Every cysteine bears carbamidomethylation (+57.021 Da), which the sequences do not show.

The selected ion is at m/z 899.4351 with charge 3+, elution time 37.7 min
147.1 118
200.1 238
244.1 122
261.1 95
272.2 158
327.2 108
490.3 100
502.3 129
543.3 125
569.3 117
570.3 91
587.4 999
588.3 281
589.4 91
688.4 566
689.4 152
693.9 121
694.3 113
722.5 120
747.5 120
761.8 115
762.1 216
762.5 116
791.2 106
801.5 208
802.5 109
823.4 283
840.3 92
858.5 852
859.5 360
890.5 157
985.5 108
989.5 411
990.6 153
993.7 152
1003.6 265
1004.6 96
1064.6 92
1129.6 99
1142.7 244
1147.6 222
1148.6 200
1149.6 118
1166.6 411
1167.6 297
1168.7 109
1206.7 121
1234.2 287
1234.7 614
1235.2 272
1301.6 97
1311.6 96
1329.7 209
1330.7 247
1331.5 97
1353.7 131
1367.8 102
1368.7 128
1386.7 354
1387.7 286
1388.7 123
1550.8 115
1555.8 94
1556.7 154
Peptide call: ECYIRPLAYYGYGTMGLTPTQNK
Estimated confidence: high, 99%
Other contenders: none close
Mass error: +2.2 ppm
Intensity explained: 59%
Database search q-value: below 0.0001
From protein: Branched-chain-amino-acid aminotransferase (ilvE, A9A1W7)
Residues: 92-114
Measured neutral mass: 2695.283 Da
Residues whose order the peaks leave open: E1-R5, P6-A8, G13-T14, T20-Q21
Peaks accounted for: y1+ = 147.1, y2-NH3+ = 244.1, y2+ = 261.1, b2-H2O+ = 272.2, y4+ = 490.3, b8++ = 502.3, y5-H2O+ = 569.3, y5+ = 587.4, y5+ 13C = 588.3, y6+ = 688.4, y6+ 13C = 689.4, b11++ = 693.9, b5+ = 722.5, y7+ = 801.5, y7+ 13C = 802.5, y8+ = 858.5, y8+ 13C = 859.5, b8-H2O+ = 985.5, y9+ = 989.5, y9+ 13C = 990.6, b8+ = 1003.6, b8+ 13C = 1004.6, y11+ = 1147.6, b9+ = 1166.6, b9+ 13C = 1167.6, b10-H2O+ = 1311.6, b10+ = 1329.7, y13+ = 1367.8, b11-H2O+ = 1368.7, b11+ = 1386.7, b11+ 13C = 1387.7

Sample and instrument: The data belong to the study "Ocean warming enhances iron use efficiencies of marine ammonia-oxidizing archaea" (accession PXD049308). The sample under study is from Nitrosopumilus maritimus SCM1. Digest: trypsin. Acquired on Orbitrap Fusion. The fragment scans are low resolution (about ±0.5 m/z).